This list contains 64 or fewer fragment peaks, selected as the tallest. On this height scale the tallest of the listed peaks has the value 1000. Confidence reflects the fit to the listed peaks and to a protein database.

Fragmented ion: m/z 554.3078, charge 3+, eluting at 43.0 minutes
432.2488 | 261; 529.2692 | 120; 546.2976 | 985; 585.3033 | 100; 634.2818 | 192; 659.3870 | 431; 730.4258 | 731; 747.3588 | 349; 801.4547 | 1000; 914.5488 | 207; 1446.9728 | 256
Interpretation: AYQAAEIIAAINGISR
Chance of being right: 90%
Modifications: none
Molecular formula: C73H121N21O23
Monoisotopic mass: 1659.8944 Da
Bonds covered: 7 of 15
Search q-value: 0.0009
Neutral mass: 1659.902 Da
Assigned peaks: 432.25 [y4] | 546.30 [y5 +N] | 659.39 [y6 +I] | 730.43 [y7 +A] | 801.45 [y8 +A] | 914.55 [y9 +I] | 634.28 [b6] | 747.36 [b7 +I] | 529.27 [y5-NH3]

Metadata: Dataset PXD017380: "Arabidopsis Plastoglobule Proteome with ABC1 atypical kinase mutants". Biological source: Arabidopsis thaliana. Experimental condition: strain: Col-0; time: 2.5 weeks growth; medium: soil, 16 hour photoperiod. The proteins had been digested by trypsin. Instrument used: Q Exactive.